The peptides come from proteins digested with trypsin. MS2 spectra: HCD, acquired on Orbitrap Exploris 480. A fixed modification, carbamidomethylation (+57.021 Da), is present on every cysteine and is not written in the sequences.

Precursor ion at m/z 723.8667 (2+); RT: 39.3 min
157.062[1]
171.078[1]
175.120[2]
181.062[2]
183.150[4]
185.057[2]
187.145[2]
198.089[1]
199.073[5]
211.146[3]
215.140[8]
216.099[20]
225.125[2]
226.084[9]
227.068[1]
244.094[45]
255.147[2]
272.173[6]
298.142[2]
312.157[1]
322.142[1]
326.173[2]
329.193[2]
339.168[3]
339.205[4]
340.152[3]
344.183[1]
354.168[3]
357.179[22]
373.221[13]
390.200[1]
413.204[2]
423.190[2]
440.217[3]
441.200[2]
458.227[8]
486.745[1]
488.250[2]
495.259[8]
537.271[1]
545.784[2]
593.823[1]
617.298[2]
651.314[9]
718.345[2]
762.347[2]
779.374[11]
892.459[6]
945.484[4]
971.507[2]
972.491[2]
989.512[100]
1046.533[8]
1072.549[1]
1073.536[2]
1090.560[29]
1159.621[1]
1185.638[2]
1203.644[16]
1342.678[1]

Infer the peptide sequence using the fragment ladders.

Precursor m/z = 723.8667, charge = 2+, neutral mass = 1445.719 Da.

y ladder, starting at 19.018 for water plus a proton, read from the C-terminus:
y1 175.120: +156.102 = R
y2 272.173: +97.053 = P
y3 373.221: +101.048 = T
y4 488.250: +115.029 = D
y5 651.314: +163.064 = Y
y6 779.374: +128.060 = Q
y7 892.459: +113.085 = L/I
y8 989.512: +97.053 = P
y9 1090.560: +101.048 = T
y10 1203.644: +113.084 = L/I
What remains between the final y ion and the whole peptide (MH+)? 243.08 = tentatively D + Q, or E + N, or G + W, order unknown

Series: b; read from: N-terminus; start: a proton (1.007):
b2 244.094: +243.087 = tentatively D + Q, or E + N, or G + W, order unknown
b3 357.179: +113.085 = L/I
b4 458.227: +101.048 = T

Partial sequence: [243.087]LTPLQYDTPR. L = Leu or Ile.

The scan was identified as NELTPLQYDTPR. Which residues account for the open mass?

243.087: NE, 243.086 by calculation
Total: 1445.715 Da calculated, 1445.719 Da from the precursor.

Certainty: near certain, 99%
Marked peaks: 175.120 (y1), 183.150 (int PL-CO), 187.145 (int LT-CO), 211.146 (int PL), 215.140 (int LT), 216.099 (a2), 226.084 (b2-H2O), 227.068 (b2-NH3), 244.094 (b2), 255.147 (y2-NH3), 272.173 (y2), 326.173 (int ELT-H2O), 339.168 (b3-H2O), 339.205 (int PLQ), 340.152 (b3-NH3), 344.183 (int ELT), 357.179 (b3), 373.221 (y3), 440.217 (b4-H2O), 441.200 (b4-NH3), 458.227 (b4), 486.745 (y8-NH3²⁺), 488.250 (y4), 495.259 (y8²⁺), 537.271 (b5-H2O), 545.784 (y9²⁺), 617.298 (int PLQYD), 651.314 (y5), 718.345 (int PLQYDT), 762.347 (y6-NH3), 779.374 (y6), 892.459 (y7), 971.507 (y8-H2O), 972.491 (y8-NH3), 989.512 (y8), 1072.549 (y9-H2O), 1073.536 (y9-NH3), 1090.560 (y9), 1185.638 (y10-H2O), 1203.644 (y10)